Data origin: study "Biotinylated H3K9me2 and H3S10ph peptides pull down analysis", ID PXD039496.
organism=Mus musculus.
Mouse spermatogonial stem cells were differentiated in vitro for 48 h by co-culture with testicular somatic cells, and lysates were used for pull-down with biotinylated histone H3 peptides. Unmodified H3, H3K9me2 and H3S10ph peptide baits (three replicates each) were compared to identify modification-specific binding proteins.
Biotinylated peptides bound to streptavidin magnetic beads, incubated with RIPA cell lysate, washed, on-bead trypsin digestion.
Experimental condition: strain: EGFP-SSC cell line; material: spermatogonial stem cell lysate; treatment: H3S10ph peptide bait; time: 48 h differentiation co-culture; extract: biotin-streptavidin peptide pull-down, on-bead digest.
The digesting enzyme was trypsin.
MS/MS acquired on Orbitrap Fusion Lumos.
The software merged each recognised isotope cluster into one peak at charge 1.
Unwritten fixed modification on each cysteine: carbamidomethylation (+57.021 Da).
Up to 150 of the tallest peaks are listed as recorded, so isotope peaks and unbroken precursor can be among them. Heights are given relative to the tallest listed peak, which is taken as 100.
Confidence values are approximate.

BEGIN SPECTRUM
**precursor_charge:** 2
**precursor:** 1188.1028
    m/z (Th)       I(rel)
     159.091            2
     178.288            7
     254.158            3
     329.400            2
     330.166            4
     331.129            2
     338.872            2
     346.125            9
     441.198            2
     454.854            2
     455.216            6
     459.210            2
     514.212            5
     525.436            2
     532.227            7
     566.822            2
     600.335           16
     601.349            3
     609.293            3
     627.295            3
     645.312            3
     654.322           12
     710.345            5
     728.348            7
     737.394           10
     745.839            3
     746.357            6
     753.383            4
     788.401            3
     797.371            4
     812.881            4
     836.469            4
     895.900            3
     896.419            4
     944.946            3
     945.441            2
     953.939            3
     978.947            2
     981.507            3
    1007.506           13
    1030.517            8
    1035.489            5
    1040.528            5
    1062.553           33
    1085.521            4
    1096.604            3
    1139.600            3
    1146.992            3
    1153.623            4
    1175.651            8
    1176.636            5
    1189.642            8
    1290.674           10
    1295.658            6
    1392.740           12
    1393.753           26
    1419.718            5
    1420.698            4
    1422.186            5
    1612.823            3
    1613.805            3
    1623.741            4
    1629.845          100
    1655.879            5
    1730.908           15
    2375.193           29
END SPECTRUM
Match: SVTEDLTPIEDIPEVHPDLQK - 0.99
Error: +0.3 ppm
Bonds covered: 10 of 20
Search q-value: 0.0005
From protein: ATP-dependent RNA helicase DDX51 (Ddx51, Q6P9R1)
Organism: Mus musculus
Observed mass: 2374.191 Da
Residues the ladder does not order: S1-D5, P8-I9, P13-E14, P17-K21
Explained peaks: internal VTE = 330.166 | internal TED = 346.125 | internal PIED = 455.216 | internal TEDL = 459.210 | b5-18 = 514.212 | b5 = 532.227 | y5 = 600.335 | b6-18 = 627.295 | b6 = 645.312 | b7-18 = 728.348 | y6 = 737.394 | b7 = 746.357 | y7 = 836.469 | y9 = 1062.553 | b10 = 1085.521 | y10 = 1175.651 | y11 = 1290.674 | b12-18 = 1295.658 | y12 = 1419.718 | y14-17 = 1612.823 | y14 = 1629.845 | y15 = 1730.908 | prec = 2375.193